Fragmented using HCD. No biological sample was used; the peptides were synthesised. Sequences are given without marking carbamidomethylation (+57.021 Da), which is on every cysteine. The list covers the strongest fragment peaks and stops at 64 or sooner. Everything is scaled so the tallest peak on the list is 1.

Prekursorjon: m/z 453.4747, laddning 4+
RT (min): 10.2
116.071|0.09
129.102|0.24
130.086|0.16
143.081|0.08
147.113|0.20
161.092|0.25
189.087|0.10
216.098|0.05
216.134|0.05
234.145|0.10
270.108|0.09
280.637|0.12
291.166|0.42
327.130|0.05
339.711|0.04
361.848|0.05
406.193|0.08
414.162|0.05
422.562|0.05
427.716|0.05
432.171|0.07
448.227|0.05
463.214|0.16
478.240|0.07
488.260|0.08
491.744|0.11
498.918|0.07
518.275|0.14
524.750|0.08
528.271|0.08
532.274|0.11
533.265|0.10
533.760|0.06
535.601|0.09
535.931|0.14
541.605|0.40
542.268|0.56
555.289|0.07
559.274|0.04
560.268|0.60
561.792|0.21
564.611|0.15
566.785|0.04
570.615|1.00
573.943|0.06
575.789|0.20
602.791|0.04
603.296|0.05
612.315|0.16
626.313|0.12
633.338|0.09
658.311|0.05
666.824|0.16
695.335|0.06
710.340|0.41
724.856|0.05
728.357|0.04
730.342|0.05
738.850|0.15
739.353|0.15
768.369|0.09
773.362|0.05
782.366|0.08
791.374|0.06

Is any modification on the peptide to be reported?
No.

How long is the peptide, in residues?
It has 17 residues.

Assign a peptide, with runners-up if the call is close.
- TSQNDRPRQPAPGDGSK - high, 99%

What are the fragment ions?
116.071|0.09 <none>
129.102|0.24 <y1-18>
130.086|0.16 <y1-17>
143.081|0.08 <none>
147.113|0.20 <y1>
161.092|0.25 <a2>
189.087|0.10 <b2>
216.098|0.05 <int. SQ>
216.134|0.05 <y2-18>
234.145|0.10 <y2>
270.108|0.09 <int. PGD>
280.637|0.12 <y6(2+)>
291.166|0.42 <y3>
327.130|0.05 <int. PGDG>
339.711|0.04 <none>
361.848|0.05 <b9(3+)>
406.193|0.08 <y4>
414.162|0.05 <b4-17>
422.562|0.05 <y12(3+)>
427.716|0.05 <none>
432.171|0.07 <none>
448.227|0.05 <none>
463.214|0.16 <y5>
478.240|0.07 <b8(2+)>
488.260|0.08 <none>
491.744|0.11 <none>
498.918|0.07 <y14(3+)>
518.275|0.14 <none>
524.750|0.08 <none>
528.271|0.08 <none>
532.274|0.11 <none>
533.265|0.10 <b9-18(2+)>
533.760|0.06 <b9-17(2+)>
535.601|0.09 <none>
535.931|0.14 <none>
541.605|0.40 <y15(3+)>
542.268|0.56 <b9(2+)>
555.289|0.07 <y11(2+)>
559.274|0.04 <none>
560.268|0.60 <y6>
561.792|0.21 <none>
564.611|0.15 <none>
566.785|0.04 <none>
570.615|1.00 <y16(3+)>
573.943|0.06 <none>
575.789|0.20 <none>
602.791|0.04 <none>
603.296|0.05 <none>
612.315|0.16 <none>
626.313|0.12 <b11(2+)>
633.338|0.09 <y12(2+)>
658.311|0.05 <none>
666.824|0.16 <none>
695.335|0.06 <none>
710.340|0.41 <y8-18>
724.856|0.05 <none>
728.357|0.04 <y8>
730.342|0.05 <none>
738.850|0.15 <none>
739.353|0.15 <y14-17(2+)>
768.369|0.09 <none>
773.362|0.05 <none>
782.366|0.08 <none>
791.374|0.06 <none>

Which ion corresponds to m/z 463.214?
m/z 463.214 = y5; the last 5 residues (GDGSK), charge 1+.

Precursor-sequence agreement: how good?
The calculated m/z is 453.4752, so the error is -1.2 ppm.

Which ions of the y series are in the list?
y1, y2, y3, y4, y5, y6, y8, y11, y12, y14, y15 and y16.

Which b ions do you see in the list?
b2, b8, b9 and b11.